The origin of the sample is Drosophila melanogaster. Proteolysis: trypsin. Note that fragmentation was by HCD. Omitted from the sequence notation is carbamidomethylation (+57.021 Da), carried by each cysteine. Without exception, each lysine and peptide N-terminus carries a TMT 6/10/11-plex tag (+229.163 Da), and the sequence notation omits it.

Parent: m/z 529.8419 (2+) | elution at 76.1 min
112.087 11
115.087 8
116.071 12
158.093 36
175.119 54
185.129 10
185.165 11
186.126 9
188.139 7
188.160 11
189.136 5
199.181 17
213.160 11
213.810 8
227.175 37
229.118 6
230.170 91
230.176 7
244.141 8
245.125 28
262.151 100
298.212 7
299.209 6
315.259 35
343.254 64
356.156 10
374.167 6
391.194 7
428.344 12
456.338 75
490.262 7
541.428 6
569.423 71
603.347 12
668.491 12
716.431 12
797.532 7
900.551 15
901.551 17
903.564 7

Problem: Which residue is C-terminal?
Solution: The residue is arginine (R).

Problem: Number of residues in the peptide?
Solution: 7 amino acid residues.

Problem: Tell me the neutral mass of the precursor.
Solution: The m/z less the proton mass (1.00728), all multiplied by 2, is 1057.669 Da.

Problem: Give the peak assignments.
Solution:
y1	175.119
y2	262.151
y3	391.194
y4	490.262
y5	603.347
y6	716.431
b1	343.254
b2	456.338
b3	569.423
b4	668.491
b5	797.532
y1-NH3	158.093
y2-H2O	244.141
y2-NH3	245.125
y3-NH3	374.167
a1	315.259
a2	428.344
a3	541.428
internal-LV-CO	185.165
internal-IL-CO	199.181
internal-LV	213.160
internal-IL	227.175
internal-VE	229.118
R-NH3 immonium	112.087
whole tag	230.170

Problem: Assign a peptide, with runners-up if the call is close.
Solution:
#1 LILVESR	0.99

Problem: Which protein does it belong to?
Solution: Small ribosomal subunit protein uS15 (RpS13, Q03334), residues 115 to 121.

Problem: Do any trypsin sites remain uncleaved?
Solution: No, none.

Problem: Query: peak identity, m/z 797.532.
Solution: You are looking at b5 at m/z 797.532, which corresponds to the first 5 residues (LILVE), charge 1+.